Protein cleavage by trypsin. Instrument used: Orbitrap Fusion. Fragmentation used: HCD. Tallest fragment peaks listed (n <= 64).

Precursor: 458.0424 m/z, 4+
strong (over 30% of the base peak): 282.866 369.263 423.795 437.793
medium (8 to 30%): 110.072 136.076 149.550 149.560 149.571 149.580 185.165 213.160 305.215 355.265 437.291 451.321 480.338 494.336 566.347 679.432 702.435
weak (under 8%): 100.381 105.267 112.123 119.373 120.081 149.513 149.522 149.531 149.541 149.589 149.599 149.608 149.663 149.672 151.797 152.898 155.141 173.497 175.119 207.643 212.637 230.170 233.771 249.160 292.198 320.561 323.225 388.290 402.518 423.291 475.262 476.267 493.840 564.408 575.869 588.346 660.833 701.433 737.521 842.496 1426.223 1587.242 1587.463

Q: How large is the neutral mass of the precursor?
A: 1828.140 Da, obtained as 4 × (m/z − 1.00728).

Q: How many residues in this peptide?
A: Number of residues: 7.

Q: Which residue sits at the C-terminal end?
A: Lysine [K].

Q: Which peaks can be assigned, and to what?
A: y1 +K(+304.21) 451.321, y2 +D 566.347, y3 +I 679.432, y4 +Y 842.496, b1 +(+304.21)-K(+304.21) 737.521, b1^2 369.263, b2^2 +H 437.793, b2^3 292.198, b3^2 +I 494.336, b4^2 +Y 575.869, H immonium 110.072, Y immonium 136.076, whole tag 305.215

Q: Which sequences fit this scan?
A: (+304.21)-K(+304.21)HIYIDK(+304.21)
Match confidence: 0.99

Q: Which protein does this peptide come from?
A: Succinate--CoA ligase [ADP/GDP-forming] subunit alpha, mitochondrial (Suclg1, Q9WUM5), residues 48 to 54.

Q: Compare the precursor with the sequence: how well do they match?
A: Computed m/z 458.0421, giving +0.7 ppm error.